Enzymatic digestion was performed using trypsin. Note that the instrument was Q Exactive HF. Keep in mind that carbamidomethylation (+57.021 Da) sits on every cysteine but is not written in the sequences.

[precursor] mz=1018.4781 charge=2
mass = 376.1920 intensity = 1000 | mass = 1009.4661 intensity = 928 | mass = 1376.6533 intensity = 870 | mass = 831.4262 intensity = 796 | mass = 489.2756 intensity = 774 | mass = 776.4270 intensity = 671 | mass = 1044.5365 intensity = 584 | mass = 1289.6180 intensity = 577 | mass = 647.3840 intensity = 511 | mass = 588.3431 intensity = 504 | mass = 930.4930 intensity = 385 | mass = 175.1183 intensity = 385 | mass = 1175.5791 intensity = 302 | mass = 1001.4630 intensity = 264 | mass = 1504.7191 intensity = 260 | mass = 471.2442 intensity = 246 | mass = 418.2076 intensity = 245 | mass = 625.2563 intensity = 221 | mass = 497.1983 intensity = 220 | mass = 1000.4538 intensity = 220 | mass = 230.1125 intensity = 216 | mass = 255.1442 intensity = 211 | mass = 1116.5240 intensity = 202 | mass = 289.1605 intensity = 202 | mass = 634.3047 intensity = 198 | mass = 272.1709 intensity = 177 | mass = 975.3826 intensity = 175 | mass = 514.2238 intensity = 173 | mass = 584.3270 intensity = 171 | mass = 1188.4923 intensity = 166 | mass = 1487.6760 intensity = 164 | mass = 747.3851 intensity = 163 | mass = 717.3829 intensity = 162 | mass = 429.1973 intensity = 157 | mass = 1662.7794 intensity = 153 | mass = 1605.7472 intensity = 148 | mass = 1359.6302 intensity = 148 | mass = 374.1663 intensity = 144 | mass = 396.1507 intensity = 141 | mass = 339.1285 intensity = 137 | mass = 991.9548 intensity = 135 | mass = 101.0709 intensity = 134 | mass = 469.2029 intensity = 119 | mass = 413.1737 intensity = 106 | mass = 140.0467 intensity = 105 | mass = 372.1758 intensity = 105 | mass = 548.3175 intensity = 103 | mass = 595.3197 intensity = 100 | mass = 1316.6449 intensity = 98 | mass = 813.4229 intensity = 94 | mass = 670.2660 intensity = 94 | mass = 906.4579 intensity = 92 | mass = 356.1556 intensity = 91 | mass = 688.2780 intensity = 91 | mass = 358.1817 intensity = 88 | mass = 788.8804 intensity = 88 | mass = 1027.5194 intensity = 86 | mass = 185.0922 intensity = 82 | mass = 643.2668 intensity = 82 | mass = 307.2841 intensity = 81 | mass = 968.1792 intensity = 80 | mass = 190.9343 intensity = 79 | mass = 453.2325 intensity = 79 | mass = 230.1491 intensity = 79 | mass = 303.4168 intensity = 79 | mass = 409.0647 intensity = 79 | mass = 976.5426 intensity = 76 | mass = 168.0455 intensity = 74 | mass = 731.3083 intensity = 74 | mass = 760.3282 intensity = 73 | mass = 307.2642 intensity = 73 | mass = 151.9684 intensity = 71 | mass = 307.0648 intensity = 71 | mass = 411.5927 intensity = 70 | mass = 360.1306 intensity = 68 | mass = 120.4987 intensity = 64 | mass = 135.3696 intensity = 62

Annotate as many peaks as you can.
- 175.1183: y1 +R
- 289.1605: y2 +N
- 376.1920: y3 +S
- 489.2756: y4 +I
- 588.3431: y5 +V
- 717.3829: y6 +E
- 831.4262: y7 +N
- 930.4930: y8 +V
- 1044.5365: y9 +N
- 1175.5791: y10 +M
- 1289.6180: y11 +N
- 1376.6533: y12 +S
- 1504.7191: y13 +Q
- 1605.7472: y14 +T
- 1662.7794: y15 +G
- 230.1125: b2 +QT
- 374.1663: b4 +GS
- 358.1817: y3-H2O
- 813.4229: y7-H2O
- 1027.5194: y9-NH3
- 1359.6302: y12-NH3
- 1487.6760: y13-NH3
- 356.1556: b4-H2O
- 413.1737: b5-H2O
- 514.2238: b6-H2O
- 643.2668: b7-NH3
- 975.3826: b10-NH3
- 1188.4923: b12-NH3
- 101.0709: a1
- 1009.4661: precursor-H2O++
- 360.1306: internal-NMN

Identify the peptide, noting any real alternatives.
QTGSGTQSNMNVNEVISNR (secure, 99%)